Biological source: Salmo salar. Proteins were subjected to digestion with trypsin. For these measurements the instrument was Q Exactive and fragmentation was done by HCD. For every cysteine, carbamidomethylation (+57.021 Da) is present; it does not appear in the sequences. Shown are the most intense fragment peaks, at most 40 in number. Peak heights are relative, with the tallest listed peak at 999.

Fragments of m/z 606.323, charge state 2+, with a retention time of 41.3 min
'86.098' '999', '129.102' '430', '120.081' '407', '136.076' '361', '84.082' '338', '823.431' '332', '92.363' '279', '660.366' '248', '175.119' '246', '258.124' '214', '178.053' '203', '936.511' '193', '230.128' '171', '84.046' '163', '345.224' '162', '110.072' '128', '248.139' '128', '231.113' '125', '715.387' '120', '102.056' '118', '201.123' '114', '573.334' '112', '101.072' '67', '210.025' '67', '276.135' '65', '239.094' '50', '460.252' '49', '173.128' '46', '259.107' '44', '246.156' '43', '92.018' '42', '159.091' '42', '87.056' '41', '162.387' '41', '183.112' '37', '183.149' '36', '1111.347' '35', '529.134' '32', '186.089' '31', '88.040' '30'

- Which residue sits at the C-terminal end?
  That is arginine (R).

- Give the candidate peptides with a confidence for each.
  1. QFIYSLDVAR (very strong)

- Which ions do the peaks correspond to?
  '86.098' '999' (L/I immonium), '129.102' '430' (?), '120.081' '407' (F immonium), '136.076' '361' (Y immonium), '84.082' '338' (?), '823.431' '332' (y7), '92.363' '279' (?), '660.366' '248' (y6), '175.119' '246' (y1), '258.124' '214' (b2-H2O), '178.053' '203' (?), '936.511' '193' (y8), '230.128' '171' (?), '84.046' '163' (Q-NH3 immonium), '345.224' '162' (y3), '110.072' '128' (?), '248.139' '128' (a2), '231.113' '125' (?), '715.387' '120' (?), '102.056' '118' (?), '201.123' '114' (internal SL), '573.334' '112' (y5), '101.072' '67' (a1), '210.025' '67' (?), '276.135' '65' (b2), '239.094' '50' (?), '460.252' '49' (y4), '173.128' '46' (internal SL-CO), '259.107' '44' (b2-NH3), '246.156' '43' (y2), '92.018' '42' (?), '159.091' '42' (?), '87.056' '41' (?), '162.387' '41' (?), '183.112' '37' (internal SL-H2O), '183.149' '36' (?), '1111.347' '35' (?), '529.134' '32' (?), '186.089' '31' (?), '88.040' '30' (D immonium)

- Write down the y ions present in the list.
  y1, y2, y3, y4, y5, y6, y7 and y8.

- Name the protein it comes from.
  GDP-L-fucose synthase (fcl, A0ABM3EGN2), residues 223 to 232; number of other genes with the same peptide: 1.

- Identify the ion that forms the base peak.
  Ion: L/I immonium. m/z: 86.098. Corresponds to the immonium ion of leucine or isoleucine.

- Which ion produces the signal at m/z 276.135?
  m/z: 276.135 | Ion: b2 | Description: the first 2 residues (QF), charge 1+